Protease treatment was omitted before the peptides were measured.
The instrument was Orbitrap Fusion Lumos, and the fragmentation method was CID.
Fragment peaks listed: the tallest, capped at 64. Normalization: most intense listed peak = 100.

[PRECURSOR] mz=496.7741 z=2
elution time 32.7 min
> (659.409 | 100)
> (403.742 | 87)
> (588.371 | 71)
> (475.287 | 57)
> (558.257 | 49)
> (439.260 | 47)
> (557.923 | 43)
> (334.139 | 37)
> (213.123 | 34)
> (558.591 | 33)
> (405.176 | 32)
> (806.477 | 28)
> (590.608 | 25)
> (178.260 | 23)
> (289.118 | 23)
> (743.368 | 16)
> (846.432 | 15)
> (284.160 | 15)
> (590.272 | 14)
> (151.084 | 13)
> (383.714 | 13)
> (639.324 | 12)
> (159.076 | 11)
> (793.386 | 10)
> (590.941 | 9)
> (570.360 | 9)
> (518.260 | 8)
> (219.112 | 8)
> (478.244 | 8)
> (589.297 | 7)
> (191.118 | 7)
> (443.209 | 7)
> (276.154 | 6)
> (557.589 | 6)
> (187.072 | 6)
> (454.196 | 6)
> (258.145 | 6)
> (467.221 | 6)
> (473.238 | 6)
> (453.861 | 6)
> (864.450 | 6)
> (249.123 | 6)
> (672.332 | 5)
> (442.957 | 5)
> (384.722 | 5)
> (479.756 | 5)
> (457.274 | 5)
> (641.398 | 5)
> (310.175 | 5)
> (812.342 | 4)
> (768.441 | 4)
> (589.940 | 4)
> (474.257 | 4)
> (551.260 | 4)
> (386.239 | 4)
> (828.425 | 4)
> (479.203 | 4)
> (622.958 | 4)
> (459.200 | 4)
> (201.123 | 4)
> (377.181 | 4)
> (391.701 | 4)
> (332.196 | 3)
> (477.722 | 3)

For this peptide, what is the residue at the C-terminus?
Lysine (K).

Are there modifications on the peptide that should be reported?
No modification to report.

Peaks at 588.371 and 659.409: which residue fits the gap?
For a gap of 71.038, the match is alanine (A), with residue mass 71.037.

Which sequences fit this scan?
DAFALAKEK
Match probability: 99%
Next best: n/a

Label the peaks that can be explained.
y6 at 659.409, y7^2+ at 403.742, y5 at 588.371, y4 at 475.287, y8^2+ at 439.260, b3 at 334.139, b4 at 405.176, y7 at 806.477, b8 at 846.432, a2 at 159.076, y5-H2O at 570.360, b5 at 518.260, internal-AF at 219.112, b6 at 589.297, internal-AF-CO at 191.118, y2 at 276.154, b2 at 187.072, y2-H2O at 258.145, y4-H2O at 457.274, y6-H2O at 641.398, y3-H2O at 386.239, b8-H2O at 828.425, a4 at 377.181, internal-FAL at 332.196